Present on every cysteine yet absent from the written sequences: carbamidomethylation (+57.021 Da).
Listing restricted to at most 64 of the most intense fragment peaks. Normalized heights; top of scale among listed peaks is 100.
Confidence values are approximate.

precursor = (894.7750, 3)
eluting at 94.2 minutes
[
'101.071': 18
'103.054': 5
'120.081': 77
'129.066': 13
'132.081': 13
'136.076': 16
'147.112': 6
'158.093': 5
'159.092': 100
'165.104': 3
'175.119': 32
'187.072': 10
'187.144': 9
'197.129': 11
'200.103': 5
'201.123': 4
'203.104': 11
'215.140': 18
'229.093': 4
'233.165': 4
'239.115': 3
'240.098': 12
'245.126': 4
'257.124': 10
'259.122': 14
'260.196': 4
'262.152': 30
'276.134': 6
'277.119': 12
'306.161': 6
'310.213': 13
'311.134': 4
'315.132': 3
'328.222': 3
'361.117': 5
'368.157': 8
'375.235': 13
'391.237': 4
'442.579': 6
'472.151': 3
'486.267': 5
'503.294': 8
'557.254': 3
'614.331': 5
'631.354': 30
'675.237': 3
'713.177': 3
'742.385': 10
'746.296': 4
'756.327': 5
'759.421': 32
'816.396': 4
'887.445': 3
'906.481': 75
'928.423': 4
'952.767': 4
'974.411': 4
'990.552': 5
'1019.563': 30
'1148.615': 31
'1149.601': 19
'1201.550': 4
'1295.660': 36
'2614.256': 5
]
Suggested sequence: ITIAQCEAGEQWFELFQQQLSR, probability 0.99
Chemical formula: C119H180N32O37S
Error: +4.6 ppm
Intensity explained: 78%
Bonds covered: 14 of 21
From protein: M18 family aminopeptidase (HMPREF9195_01583, A0AA87NQY1)
Position in protein: 291-312
Annotation: 175.119 -> y1, 262.152 -> y2, 375.235 -> y3, 503.294 -> y4, 631.354 -> y5, 759.421 -> y6, 906.481 -> y7, 1019.563 -> y8, 1148.615 -> y9, 1295.660 -> y10, 215.140 -> b2, 328.222 -> b3, 816.396 -> b7, 1201.550 -> b11, 158.093 -> y1-NH3, 245.126 -> y2-NH3, 486.267 -> y4-NH3, 614.331 -> y5-NH3, 742.385 -> y6-NH3, 197.129 -> b2-H2O, 310.213 -> b3-H2O, 187.144 -> a2, 129.066 -> int(AG), 187.072 -> int(GE), 200.103 -> int(AQ), 201.123 -> int(LS), 257.124 -> int(QQ), 276.134 -> int(FQ), 277.119 -> int(FE), 315.132 -> int(GEQ), 361.117 -> int(CEA), 101.071 -> immonium Q, 120.081 -> immonium F, 159.092 -> immonium W

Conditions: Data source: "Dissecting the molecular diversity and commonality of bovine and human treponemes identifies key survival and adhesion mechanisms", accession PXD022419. Sample details: organism: Treponema sp. T19; material: cell pellet. Proteins were subjected to digestion with trypsin. Mass spectrometer used: Q Exactive.